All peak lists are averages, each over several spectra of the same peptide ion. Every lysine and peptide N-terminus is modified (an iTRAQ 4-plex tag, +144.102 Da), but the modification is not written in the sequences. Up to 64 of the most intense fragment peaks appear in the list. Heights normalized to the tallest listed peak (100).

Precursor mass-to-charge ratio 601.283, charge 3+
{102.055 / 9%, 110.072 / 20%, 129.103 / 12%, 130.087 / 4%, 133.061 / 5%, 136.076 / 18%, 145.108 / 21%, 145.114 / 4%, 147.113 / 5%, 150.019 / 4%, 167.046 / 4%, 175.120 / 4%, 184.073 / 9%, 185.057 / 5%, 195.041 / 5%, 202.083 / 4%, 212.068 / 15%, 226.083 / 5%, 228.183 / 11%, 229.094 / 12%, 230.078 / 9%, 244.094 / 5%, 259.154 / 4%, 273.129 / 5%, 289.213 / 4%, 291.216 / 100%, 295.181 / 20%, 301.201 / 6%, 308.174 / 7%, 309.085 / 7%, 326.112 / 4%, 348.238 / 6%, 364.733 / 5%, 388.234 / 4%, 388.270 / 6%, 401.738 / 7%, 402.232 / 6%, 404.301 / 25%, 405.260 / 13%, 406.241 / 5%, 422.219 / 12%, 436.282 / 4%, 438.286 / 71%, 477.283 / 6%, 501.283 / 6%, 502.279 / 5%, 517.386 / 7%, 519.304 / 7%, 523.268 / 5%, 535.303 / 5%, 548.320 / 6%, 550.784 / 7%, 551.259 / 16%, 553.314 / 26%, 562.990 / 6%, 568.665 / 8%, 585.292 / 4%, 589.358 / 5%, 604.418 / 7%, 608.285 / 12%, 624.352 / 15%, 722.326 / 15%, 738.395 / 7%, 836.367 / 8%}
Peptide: YNEGNNNNNADFK
How sure: 99%
Mods: only the fixed ones
Molecular formula: C70[13C]6H112N22[15N]2O27
Monoisotopic mass: 1800.8271 Da
Share of listed intensity explained: 53%
Backbone bonds with an ion: 11 of 12
Protein match: Falcipain-2a (FP2A, Q8I6U4)
Protein positions: 113-125
Order taken from the database: none
Interpreted peaks:
y1 +K: 291.216
y2 +F: 438.286
y3 +D: 553.314
y4 +A: 624.352
y5 +N: 738.395
b1 +Y: 308.174
b2 +N: 422.219
b3 +E: 551.259
b4 +G: 608.285
b5 +N: 722.326
b6 +N: 836.367
y3-H2O: 535.303
a3: 523.268
NE-H2O internal: 226.083
NN internal: 229.094
NE internal: 244.094
E immonium: 102.055
Y immonium: 136.076
tag ion: 145.108

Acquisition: The origin of the sample is Plasmodium falciparum. Precursors were fragmented using HCD.